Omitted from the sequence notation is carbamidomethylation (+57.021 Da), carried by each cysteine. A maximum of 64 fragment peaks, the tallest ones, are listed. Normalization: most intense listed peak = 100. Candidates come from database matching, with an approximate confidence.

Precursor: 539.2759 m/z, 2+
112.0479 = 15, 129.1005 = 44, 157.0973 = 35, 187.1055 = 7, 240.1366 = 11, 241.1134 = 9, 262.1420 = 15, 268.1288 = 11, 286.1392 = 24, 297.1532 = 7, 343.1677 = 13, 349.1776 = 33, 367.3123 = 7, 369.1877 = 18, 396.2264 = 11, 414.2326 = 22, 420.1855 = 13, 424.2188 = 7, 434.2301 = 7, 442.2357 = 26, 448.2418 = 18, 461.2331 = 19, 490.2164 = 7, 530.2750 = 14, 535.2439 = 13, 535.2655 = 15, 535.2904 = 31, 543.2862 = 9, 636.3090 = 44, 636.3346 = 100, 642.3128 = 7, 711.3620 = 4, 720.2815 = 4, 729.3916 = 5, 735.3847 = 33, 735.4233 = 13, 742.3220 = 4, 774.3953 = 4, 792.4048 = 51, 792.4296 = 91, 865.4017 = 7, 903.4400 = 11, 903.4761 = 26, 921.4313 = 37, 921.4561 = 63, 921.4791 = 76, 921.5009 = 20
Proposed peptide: GVEGVTSVSDK [0.99]
Theoretical neutral mass: 1076.5350 Da | Precursor error: +2.1 ppm | Matched intensity: 47% | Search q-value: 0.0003 | Protein match: Osmotically-inducible protein Y (osmY, P0AFH8) | Protein's organism: Escherichia coli | Observed mass: 1076.537 Da | Order not shown by the fragments: G1-V2, D10-K11
Matched peaks: 262.1420 y2; 349.1776 y3; 448.2418 y4; 535.2655 y5; 636.3090 y6; 735.3847 y7; 792.4048 y8; 921.4561 y9; 461.2331 y9^2; 157.0973 b2; 286.1392 b3; 343.1677 b4; 442.2357 b5; 543.2862 b6; 729.3916 b8; 774.3953 y8-H2O; 903.4400 y9-H2O; 268.1288 b3-H2O; 424.2188 b5-H2O; 711.3620 b8-H2O; 129.1005 a2; 530.2750 prec-H2O^2

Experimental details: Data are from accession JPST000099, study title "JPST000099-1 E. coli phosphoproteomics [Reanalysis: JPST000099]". Sample source (organism): Escherichia coli. Recorded for this sample: extract: phosphopeptide enrichment. Peptides were produced with trypsin as the protease. MS used: TripleTOF 5600.